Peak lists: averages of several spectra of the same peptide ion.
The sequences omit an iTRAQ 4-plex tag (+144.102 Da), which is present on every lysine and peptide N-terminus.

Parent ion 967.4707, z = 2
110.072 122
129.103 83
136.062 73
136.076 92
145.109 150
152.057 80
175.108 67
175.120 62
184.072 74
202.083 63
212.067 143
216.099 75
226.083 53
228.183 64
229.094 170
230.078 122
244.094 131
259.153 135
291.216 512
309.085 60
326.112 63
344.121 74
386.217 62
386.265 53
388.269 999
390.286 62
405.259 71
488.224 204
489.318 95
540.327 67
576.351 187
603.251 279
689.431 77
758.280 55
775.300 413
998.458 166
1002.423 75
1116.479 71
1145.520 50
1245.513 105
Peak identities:
291.216 → y1
388.269 → y2
489.318 → y3
576.351 → y4
689.431 → y5
259.153 → b1
488.224 → b3
603.251 → b4
775.300 → b6
1002.423 → b8
1116.479 → b9
1245.513 → b10
758.280 → b6-NH3
202.083 → int ND-CO
216.099 → int NE-CO
226.083 → int NE-H2O
229.094 → int NN
230.078 → int ND
244.094 → int NE
145.109 → tag ion
What it could be:
#1 NNDDGDINNEISTPK - 0.99
Intensity explained: 71%
Stretches of unproven order: N2-D3, G5-D6, I7-N8

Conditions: Organism: Plasmodium falciparum. The technique used to fragment the peptides was HCD.